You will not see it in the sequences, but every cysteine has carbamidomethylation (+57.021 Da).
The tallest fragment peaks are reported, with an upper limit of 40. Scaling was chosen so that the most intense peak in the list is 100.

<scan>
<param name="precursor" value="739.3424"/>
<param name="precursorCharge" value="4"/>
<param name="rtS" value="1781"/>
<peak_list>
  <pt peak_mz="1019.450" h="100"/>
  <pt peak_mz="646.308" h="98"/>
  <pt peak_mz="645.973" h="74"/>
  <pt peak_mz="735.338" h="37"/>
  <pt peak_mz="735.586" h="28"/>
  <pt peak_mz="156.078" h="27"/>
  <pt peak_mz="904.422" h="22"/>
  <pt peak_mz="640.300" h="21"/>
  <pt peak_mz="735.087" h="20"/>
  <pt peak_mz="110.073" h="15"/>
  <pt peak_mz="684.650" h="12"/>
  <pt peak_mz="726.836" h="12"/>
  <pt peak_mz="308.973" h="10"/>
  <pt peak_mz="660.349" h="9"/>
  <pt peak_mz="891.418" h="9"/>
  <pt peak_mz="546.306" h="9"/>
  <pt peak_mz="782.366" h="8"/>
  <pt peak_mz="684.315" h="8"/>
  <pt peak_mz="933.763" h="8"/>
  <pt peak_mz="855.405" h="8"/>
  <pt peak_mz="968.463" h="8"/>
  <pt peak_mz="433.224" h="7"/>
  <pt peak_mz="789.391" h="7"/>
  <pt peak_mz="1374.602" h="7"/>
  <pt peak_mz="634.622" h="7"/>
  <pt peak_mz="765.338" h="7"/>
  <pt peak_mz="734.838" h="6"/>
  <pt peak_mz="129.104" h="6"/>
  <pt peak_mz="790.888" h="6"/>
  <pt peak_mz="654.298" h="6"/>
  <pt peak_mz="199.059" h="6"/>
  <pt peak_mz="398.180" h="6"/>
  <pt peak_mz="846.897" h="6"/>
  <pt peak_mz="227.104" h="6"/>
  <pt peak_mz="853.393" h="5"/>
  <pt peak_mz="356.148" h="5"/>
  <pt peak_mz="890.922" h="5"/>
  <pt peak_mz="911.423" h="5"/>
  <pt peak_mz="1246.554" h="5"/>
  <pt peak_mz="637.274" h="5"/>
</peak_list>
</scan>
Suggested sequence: REFLNEDDPEEKGDKNQQQQQNQH [99%]
Calculated mass: 2953.3187 Da | Precursor mass error: +7.4 ppm | Backbone bonds with an ion: 13 of 23 | Observed mass: 2953.340 Da
Labelled peaks: 110.073: Imm-H, 156.078: y1, 227.104: internal PE, 356.148: internal PEE, 398.180: y3, 433.224: b3, 546.306: b4, 637.274: y5-NH3, 645.973: y16^3, 646.308: y16^3 13C, 654.298: y5, 660.349: b5, 684.315: y17^3, 684.650: y17^3 13C, 726.836: y12^2, 734.838: p-H2O^4, 735.087: p-NH3^4, 735.338: p-NH3^4 13C, 735.586: p-NH3^4 13C2, 765.338: y6-NH3, 782.366: y6, 789.391: b6, 790.888: y13^2, 846.897: y14-NH3^2, 855.405: y14^2, 904.422: b7, 911.423: y15-NH3^2, 933.763: b23^3, 968.463: y16^2, 1019.450: b8, 1374.602: b11

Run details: Sample from Homo sapiens. Fragmentation technique: HCD.